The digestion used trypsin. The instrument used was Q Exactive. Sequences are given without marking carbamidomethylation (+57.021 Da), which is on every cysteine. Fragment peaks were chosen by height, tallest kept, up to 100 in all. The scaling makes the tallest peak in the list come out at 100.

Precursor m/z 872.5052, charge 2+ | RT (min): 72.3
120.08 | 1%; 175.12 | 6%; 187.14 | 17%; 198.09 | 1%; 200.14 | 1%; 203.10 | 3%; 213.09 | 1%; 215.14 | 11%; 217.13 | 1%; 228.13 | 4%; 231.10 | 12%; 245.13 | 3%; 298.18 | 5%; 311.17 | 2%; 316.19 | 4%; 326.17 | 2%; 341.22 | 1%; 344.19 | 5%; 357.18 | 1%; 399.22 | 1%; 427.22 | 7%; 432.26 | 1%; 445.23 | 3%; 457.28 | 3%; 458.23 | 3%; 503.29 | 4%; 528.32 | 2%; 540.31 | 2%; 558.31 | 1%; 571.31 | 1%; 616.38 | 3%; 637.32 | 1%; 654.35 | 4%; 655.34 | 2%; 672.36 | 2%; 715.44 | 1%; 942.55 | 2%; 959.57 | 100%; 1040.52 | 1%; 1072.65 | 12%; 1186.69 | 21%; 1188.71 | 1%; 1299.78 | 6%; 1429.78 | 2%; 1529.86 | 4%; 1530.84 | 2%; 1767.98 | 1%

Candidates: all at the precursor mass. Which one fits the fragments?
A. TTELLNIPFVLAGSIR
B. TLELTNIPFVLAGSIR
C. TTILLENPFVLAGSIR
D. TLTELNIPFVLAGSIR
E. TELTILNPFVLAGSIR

D, TLTELNIPFVLAGSIR.

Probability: 99%
Annotation:
* 120.08 = imm. F
* 175.12 = y1
* 187.14 = a2
* 200.14 = LN-CO internal
* 203.10 = TE-CO internal
* 213.09 = TE-H2O internal
* 215.14 = b2
* 217.13 = PF-CO internal
* 228.13 = LN internal
* 231.10 = TE internal
* 245.13 = PF internal
* 298.18 = b3-H2O
* 316.19 = b3
* 341.22 = LNI internal
* 357.18 = ELN internal
* 427.22 = b4-H2O
* 432.26 = y4
* 445.23 = b4
* 458.23 = TELN internal
* 503.29 = y5
* 528.32 = y10-NH3++
* 540.31 = b5-H2O
* 558.31 = b5
* 616.38 = y6
* 654.35 = b6-H2O
* 655.34 = b6-NH3
* 672.36 = b6
* 715.44 = y7
* 942.55 = y9-NH3
* 959.57 = y9
* 1072.65 = y10
* 1186.69 = y11
* 1299.78 = y12
* 1529.86 = y14